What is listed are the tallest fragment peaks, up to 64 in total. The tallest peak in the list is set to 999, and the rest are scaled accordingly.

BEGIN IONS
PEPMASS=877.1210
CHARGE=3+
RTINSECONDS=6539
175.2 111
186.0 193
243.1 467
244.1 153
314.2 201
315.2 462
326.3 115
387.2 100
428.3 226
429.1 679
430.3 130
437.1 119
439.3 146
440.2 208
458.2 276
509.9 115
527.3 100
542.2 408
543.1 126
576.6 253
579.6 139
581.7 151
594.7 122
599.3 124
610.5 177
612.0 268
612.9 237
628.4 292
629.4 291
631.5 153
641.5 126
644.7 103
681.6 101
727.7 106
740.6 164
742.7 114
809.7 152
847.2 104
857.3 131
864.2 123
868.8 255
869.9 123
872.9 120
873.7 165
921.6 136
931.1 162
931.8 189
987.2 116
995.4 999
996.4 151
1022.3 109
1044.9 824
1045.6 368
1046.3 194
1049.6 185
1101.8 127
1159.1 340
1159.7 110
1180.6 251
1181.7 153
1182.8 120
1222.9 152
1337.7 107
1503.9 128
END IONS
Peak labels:
ion	m/z
y1	175.2
y3	437.1
y8	921.6
y9	1049.6
y11²⁺	631.5
y13	1503.9
y16²⁺	931.1
y17³⁺	644.7
y19²⁺	1044.9
y23²⁺	1222.9
b2	186.0
b3	243.1
b4	314.2
b5	429.1
b6	542.2
b11-H2O or y18²⁺	995.4
b5+i	430.3
b6+i	543.1
Sequence: [Carbamyl]-AAGADIVGAEDLLEIVQGGKIEFDR
Reliability: high
Mods: carbamylation on the N-terminus; Error: +0.6 ppm; Share of listed intensity explained: 40%; Source protein: Large ribosomal subunit protein uL1 (rplA, A9W8M1); Taxon: Methylorubrum extorquens; Neutral mass: 2628.341 Da

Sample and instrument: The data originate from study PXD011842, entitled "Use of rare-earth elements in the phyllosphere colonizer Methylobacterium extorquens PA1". Material from Methylorubrum extorquens PA1 was analysed. Experimental condition: strain: PA1; material: bacterial cells. The protease here was trypsin. How were the spectra acquired? On Orbitrap Fusion, using HCD. Fragment m/z values are accurate only to about 0.5.